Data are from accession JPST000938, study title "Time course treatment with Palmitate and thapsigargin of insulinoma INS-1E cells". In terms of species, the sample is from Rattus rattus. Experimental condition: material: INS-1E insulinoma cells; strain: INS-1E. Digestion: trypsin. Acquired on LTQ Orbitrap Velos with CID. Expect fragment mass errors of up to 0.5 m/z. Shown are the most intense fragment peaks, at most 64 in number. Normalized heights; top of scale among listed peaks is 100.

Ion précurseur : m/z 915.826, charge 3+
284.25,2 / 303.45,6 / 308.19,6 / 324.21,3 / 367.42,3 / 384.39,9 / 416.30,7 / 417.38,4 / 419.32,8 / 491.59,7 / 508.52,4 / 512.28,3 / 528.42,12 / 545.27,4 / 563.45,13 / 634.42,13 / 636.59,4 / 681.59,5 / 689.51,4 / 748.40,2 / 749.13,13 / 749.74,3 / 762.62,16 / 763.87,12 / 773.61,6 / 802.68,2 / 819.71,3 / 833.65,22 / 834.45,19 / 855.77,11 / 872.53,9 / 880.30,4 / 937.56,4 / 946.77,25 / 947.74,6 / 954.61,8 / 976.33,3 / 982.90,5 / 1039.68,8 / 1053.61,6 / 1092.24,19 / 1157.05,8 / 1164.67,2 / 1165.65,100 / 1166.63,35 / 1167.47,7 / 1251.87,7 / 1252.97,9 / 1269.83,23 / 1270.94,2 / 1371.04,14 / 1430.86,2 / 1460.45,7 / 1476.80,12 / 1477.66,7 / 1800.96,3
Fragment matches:
416.30,y3
563.45,y4
634.42,y5
762.62,y6
833.65,y7
937.56,b6
946.77,y8
947.74,y8 isotope
954.61,y17++
1092.24,b18++
1157.05,b19-H2O++ or b19-NH3++
1165.65,b8 or b19++
1269.83,y11
1270.94,y11 isotope
1476.80,b11
1477.66,b11 isotope
Putative IDs: {"[iTRAQ8plex]-SSDEDVDIPDVPLLLAQAFIQR": "99%"}
Mods: an iTRAQ 8-plex tag on the N-terminus | Molecular formula: C115[13C]7H197N30[15N]O40 | Explained intensity: 51% | Backbone bonds with an ion: 9 of 21 | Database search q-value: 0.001 | Source protein: DENN domain containing 3 (Dennd3, D4A2H4) | Neutral mass: 2744.456 Da | Residues the ladder does not order: S1-D5, D7-V11, P12-L14, I20-R22